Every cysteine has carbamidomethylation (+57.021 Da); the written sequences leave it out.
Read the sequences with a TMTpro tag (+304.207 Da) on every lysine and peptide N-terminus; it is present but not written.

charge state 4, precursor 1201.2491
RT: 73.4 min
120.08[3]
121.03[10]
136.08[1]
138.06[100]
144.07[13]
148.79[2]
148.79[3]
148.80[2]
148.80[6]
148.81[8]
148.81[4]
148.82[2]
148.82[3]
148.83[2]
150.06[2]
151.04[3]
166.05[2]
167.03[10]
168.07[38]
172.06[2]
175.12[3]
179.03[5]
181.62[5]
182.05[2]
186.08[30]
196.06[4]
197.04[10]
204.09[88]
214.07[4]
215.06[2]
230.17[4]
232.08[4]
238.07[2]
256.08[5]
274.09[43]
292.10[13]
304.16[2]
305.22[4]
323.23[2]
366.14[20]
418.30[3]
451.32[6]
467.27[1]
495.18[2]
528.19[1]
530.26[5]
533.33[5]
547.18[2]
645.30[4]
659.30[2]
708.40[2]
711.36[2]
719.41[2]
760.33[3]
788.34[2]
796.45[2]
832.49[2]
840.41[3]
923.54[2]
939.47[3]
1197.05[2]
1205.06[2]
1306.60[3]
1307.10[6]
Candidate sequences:
  LDWLGNCSGLNDDSYGYR with an N-glycan of about 2393 Da, composition not settled (prob. 90%)
Measured neutral mass: 4800.967 Da
Assignments:
136.08 → imm. Y
138.06 → oxonium HexNAc fragment
144.07 → oxonium HexNAc fragment
168.07 → oxonium HexNAc-2H2O
175.12 → y1
186.08 → oxonium HexNAc-H2O
204.09 → oxonium HexNAc
274.09 → oxonium NeuAc-H2O
292.10 → oxonium NeuAc
305.22 → intact tag
366.14 → oxonium HexHexNAc
418.30 → b1
528.19 → oxonium Hex2HexNAc
533.33 → b2
645.30 → y5
719.41 → b3
760.33 → y6
832.49 → b4
1205.06 → Y0++
1306.60 → Y1++
1307.10 → Y1++ isotope

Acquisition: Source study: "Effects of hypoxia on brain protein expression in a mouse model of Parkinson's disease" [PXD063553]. Taxonomy: Mus musculus. Recorded for this sample: strain: C57BL/6J; material: substantia nigra; extract: phosphopeptide enrichment (Fe-NTA); method: TMTpro multiplex, Orbitrap LC-MS/MS; mixed conditions: alpha-synuclein monomer or preformed fibril injection, normoxia (21% oxygen) or hypoxia (11% oxygen). Enzymatic digestion was performed using trypsin. Fragmentation type: HCD.